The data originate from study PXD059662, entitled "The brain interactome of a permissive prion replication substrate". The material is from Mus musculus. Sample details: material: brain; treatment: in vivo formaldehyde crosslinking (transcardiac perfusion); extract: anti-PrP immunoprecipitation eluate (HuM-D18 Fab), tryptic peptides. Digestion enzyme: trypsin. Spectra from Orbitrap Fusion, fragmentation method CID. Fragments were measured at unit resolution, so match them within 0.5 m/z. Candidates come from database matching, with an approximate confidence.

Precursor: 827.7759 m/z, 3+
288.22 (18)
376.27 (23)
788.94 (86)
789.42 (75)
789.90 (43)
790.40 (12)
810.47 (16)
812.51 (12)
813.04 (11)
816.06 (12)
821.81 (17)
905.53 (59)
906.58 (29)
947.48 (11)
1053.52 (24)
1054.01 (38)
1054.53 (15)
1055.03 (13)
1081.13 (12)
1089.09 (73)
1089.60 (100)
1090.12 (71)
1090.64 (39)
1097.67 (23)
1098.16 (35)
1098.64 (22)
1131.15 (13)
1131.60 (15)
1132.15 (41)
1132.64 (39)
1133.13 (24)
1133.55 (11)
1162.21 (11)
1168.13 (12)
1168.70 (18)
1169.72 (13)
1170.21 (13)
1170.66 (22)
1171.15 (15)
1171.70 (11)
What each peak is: none made
First choice: unidentified
Precursor neutral mass: 2480.306 Da